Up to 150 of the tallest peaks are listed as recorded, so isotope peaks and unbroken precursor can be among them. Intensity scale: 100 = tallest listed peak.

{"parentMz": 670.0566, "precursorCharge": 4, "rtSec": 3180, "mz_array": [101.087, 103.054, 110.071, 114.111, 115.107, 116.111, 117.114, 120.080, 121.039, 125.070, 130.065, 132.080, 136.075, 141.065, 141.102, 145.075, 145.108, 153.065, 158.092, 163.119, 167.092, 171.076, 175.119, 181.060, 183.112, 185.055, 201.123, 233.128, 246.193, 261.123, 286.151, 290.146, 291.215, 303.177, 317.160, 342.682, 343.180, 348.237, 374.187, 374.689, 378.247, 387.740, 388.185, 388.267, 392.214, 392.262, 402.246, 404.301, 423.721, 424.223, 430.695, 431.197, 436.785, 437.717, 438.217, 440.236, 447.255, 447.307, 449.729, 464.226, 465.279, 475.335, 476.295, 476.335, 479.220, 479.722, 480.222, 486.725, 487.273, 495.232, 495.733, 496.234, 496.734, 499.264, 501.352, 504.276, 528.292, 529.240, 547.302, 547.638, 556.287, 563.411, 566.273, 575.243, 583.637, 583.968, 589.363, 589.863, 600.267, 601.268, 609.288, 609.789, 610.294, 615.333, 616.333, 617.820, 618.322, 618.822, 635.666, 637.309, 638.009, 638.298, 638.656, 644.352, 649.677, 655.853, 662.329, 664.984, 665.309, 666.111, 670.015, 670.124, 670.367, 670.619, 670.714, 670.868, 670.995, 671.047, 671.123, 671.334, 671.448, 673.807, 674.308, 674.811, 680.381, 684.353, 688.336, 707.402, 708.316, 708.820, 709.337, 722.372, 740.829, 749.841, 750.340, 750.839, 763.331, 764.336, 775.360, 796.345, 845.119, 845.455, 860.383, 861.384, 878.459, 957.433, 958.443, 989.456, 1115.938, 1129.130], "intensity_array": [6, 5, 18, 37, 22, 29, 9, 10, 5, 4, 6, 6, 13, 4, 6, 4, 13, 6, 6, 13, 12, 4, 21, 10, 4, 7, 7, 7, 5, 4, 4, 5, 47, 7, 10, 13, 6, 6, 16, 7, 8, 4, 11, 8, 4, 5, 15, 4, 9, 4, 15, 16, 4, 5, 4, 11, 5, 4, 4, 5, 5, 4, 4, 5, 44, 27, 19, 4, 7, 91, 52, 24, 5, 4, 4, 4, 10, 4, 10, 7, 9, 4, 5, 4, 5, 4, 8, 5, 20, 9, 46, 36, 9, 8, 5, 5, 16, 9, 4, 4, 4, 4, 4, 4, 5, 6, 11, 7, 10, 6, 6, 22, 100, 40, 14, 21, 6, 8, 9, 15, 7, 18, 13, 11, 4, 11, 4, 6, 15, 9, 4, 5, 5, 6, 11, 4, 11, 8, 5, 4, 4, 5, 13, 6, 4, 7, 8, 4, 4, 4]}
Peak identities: 110.071 Imm-H | 114.111 reporter ion | 115.107 reporter ion | 116.111 reporter ion | 117.114 reporter ion | 136.075 Imm-Y | 145.108 intact tag | 158.092 y1-NH3 | 175.119 y1 | 233.128 int. PY-CO | 261.123 int. PY | 286.151 y2-NH3 | 303.177 y2 | 388.185 b5(2+) | 430.695 y6(2+) | 431.197 y6(2+)+i | 437.717 b6(2+) | 438.217 b6(2+)+i | 440.236 y3 | 479.220 y7(2+) | 479.722 y7(2+)+i | 480.222 y7(2+)+2i | 487.273 b3 | 495.232 b7(2+) | 495.733 b7(2+)+i | 496.234 b7(2+)+2i | 496.734 b7(2+)+3i | 600.267 y4 | 601.268 y4+i | 609.288 b9(2+) | 609.789 b9(2+)+i | 610.294 b9(2+)+2i | 615.333 b4 | 616.333 b4+i | 673.807 b10(2+) | 674.308 b10(2+)+i | 674.811 b10(2+)+2i | 763.331 y5 | 764.336 y5+i | 775.360 b5 | 860.383 y6 | 861.384 y6+i | 957.433 y7 | 958.443 y7+i | 989.456 b7
Match: [iTRAQ4plex]-RGEQC[Carbamidomethyl]VDIDEC[Carbamidomethyl]TIPPYC[Carbamidomethyl]HQR 0.99
Mods: an iTRAQ 4-plex tag on the N-terminus, carbamidomethylation on C5, carbamidomethylation on C11 and carbamidomethylation on C17 | Calculated monoisotopic mass: 2676.1965 Da | Bond coverage: 14 of 19 | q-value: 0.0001 | From protein: EGF-containing fibulin-like extracellular matrix protein 1 (EFEMP1, Q12805) | Position in protein: 208-227 | Observed mass: 2676.197 Da | Order taken from the database: R1-E3, I8-D9, C11-I13

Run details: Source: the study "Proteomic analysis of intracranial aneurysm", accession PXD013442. Organism of origin: Homo sapiens. The sample: material: brain vessel tissue; groups in itraq mix: control and three intracranial aneurysm subgroups (pooled). Cleaved with trypsin. Tandem mass spectra were obtained on LTQ Orbitrap by means of HCD fragmentation.